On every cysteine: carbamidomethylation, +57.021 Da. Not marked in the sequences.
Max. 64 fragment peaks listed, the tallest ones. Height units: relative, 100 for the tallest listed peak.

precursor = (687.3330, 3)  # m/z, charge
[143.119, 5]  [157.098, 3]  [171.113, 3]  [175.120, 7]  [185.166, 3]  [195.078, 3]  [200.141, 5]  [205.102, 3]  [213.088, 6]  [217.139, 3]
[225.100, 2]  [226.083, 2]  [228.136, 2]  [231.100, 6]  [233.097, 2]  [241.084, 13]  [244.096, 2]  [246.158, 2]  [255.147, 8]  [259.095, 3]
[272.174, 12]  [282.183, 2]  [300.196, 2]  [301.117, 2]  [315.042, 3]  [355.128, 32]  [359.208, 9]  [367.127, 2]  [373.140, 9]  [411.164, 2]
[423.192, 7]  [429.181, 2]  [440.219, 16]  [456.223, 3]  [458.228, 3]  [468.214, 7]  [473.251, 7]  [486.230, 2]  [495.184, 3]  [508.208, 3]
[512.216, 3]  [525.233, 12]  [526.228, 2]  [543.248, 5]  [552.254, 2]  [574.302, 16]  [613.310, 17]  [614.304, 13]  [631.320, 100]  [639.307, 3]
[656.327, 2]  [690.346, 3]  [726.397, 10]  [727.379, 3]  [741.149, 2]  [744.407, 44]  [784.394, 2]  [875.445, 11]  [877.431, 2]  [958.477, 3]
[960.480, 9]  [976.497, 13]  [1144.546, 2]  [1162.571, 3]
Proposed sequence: EENIGLQNGETMLGTNSPR, probability 0.99
Modified residues: none
Molecular formula: C83H138N26O33S
Precursor error: +6.4 ppm
Share of listed intensity explained: 83%
Bond coverage: 16 of 18
Species: Homo sapiens
Neutral mass: 2058.977 Da
Marked peaks:
- 175.120: y1 +R
- 272.174: y2 +P
- 359.208: y3 +S
- 473.251: y4 +N
- 574.302: y5 +T
- 631.320: y6 +G
- 744.407: y7 +L
- 875.445: y8 +M
- 976.497: y9 +T
- 1162.571: y11 +GE
- 259.095: b2 +EE
- 373.140: b3 +N
- 486.230: b4 +I
- 543.248: b5 +G
- 656.327: b6 +L
- 784.394: b7 +Q
- 255.147: y2-NH3
- 456.223: y4-NH3
- 613.310: y6-H2O
- 614.304: y6-NH3
- 726.397: y7-H2O
- 727.379: y7-NH3
- 958.477: y9-H2O
- 1144.546: y11-H2O
- 241.084: b2-H2O
- 355.128: b3-H2O
- 468.214: b4-H2O
- 525.233: b5-H2O
- 526.228: b5-NH3
- 639.307: b6-NH3
- 231.100: a2
- 458.228: a4
- 143.119: internal IG-CO
- 171.113: internal IG
- 200.141: internal NI-CO
- 205.102: internal TM-CO
- 226.083: internal EN-H2O
- 228.136: internal NI
- 233.097: internal TM
- 244.096: internal EN
- 301.117: internal NGE
- 429.181: internal QNGE

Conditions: The specimen is from Homo sapiens. Proteolytic enzyme: trypsin. Fragmentation was done with HCD.